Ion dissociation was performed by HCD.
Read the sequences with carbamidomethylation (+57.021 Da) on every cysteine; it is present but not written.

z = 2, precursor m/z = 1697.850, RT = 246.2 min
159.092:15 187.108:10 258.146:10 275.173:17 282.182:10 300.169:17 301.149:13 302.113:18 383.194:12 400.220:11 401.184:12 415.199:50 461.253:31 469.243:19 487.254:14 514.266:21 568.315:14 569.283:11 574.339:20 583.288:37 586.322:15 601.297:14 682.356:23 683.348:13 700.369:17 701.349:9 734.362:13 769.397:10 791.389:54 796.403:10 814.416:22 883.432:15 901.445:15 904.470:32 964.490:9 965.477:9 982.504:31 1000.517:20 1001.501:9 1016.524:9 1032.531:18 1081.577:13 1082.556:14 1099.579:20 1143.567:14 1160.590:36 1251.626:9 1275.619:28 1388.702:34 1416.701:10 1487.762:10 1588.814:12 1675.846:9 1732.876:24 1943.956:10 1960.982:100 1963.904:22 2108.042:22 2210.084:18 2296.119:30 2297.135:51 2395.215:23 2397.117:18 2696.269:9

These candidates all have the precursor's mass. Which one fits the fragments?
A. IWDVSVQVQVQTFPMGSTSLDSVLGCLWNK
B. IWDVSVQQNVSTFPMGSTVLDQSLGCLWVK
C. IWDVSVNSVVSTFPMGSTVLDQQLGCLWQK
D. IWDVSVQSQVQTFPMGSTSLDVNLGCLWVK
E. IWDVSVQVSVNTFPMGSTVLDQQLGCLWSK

C fits best. The matched b and y ions number 5 for A, 5 for B, 27 for C, 5 for D and 5 for E.

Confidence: 99%
Peak labels:
159.092	W immonium
187.108	internal VS
258.146	y2-NH3
275.173	y2
300.169	b2
301.149	internal SVN
302.113	internal WD
400.220	internal VSVN
401.184	internal WDV
415.199	b3
461.253	y3
514.266	b4
574.339	y4
583.288	b5-H2O
601.297	b5
682.356	b6-H2O
700.369	b6
734.362	y5
791.389	y6
796.403	b7-H2O
814.416	b7
883.432	b8-H2O
901.445	b8
904.470	y7
982.504	b9-H2O
1000.517	b9
1032.531	y8
1081.577	b10-H2O
1082.556	b10-NH3
1099.579	b10
1143.567	y9-NH3
1160.590	y9
1275.619	y10
1388.702	y11
1416.701	b13-H2O
1487.762	y12
1588.814	y13
1675.846	y14
1732.876	y15
1943.956	y17-NH3
1960.982	y17
2108.042	y18
2296.119	y20
2297.135	y20 iso1
2395.215	y21